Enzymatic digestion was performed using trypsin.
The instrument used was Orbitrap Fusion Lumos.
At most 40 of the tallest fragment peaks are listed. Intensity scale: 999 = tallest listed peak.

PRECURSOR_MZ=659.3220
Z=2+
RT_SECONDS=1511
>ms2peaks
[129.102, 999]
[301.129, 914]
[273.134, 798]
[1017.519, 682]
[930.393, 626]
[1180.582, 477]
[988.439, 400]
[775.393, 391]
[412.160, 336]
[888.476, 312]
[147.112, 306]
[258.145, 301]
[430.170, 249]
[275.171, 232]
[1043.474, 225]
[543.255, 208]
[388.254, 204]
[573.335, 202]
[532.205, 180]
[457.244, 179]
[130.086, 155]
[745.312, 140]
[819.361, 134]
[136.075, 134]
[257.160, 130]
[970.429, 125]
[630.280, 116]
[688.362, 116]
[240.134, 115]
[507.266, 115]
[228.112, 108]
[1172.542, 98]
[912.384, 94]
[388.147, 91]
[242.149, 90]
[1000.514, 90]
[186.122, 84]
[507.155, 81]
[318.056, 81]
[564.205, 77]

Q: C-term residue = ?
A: K, that is, lysine.

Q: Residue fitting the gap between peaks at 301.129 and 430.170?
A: The gap equals 129.041 and corresponds to glutamate (E), which has a residue mass of 129.043.

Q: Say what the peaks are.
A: y1 +K 147.11; y2 +Q 275.17; y3 +L 388.25; y5 +GQ 573.34; y6 +D 688.36; y7 +S 775.39; y8 +I 888.48; y9 +E 1017.52; y10 +Y 1180.58; b2 +HY 301.13; b3 +E 430.17; b4 +I 543.26; b6 +SD 745.31; b8 +GQ 930.39; b9 +L 1043.47; y1-H2O 129.10; y1-NH3 130.09; y2-H2O 257.16; y2-NH3 258.15; b3-H2O 412.16; b8-H2O 912.38; a2 273.13; QL internal 242.15; SDGQ internal 388.15; immonium Y 136.08

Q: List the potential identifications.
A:
1. HYEISDGQLQK (very high)

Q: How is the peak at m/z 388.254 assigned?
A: m/z: 388.254 | Ion: y3 | Description: the last 3 residues (LQK), charge 1+

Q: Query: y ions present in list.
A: y1, y2, y3, y5, y6, y7, y8, y9 and y10.

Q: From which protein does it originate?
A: ABC transporter related (Fjoh_0080, A5FNV0), residues 142 to 152.